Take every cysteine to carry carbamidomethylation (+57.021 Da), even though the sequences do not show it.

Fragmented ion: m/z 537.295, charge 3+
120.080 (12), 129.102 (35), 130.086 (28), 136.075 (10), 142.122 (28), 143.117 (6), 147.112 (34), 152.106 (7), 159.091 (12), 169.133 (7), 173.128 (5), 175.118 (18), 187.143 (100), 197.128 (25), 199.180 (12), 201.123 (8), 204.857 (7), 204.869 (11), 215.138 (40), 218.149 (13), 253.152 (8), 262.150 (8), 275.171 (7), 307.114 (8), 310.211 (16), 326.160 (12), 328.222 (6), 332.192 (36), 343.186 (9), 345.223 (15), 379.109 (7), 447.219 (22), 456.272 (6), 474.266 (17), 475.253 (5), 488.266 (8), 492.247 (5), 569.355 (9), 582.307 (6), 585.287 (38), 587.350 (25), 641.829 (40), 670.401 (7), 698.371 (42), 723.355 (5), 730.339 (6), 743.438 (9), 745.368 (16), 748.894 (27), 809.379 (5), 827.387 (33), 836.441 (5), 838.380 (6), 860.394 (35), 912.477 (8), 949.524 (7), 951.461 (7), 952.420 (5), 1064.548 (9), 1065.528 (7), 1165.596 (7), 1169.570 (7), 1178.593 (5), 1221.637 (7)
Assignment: ITLLWRPPADDGGAK - 0.99
Modified residues: none; Formula: C73H116N20O21; Theoretical neutral mass: 1608.8624 Da; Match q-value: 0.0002; Order not fixed by the main ion series: P8-D10
Assignments:
ion	m/z
y1	147.112
y2	218.149
y3	275.171
y4	332.192
y5	447.219
y8	730.339
y9	827.387
y10^2	492.247
y11	1169.570
y11^2	585.287
y12^2	641.829
y13^2	698.371
y14^2	748.894
b2	215.138
b3	328.222
y1-H2O	129.102
y1-NH3	130.086
y2-NH3	201.123
y9-H2O	809.379
b2-H2O	197.128
b3-H2O	310.211
a2	187.143
internal WR	343.186
internal LWR	456.272
internal LLWR	569.355
W immonium	159.091

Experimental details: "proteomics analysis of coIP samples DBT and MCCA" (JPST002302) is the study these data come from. Organism of origin: Mus musculus. Conditions of this sample: genotype: wild type; treatment: anti-MCCA antibody pull-down. Protease for the digest: trypsin. MS2 spectra: HCD, acquired on Q Exactive.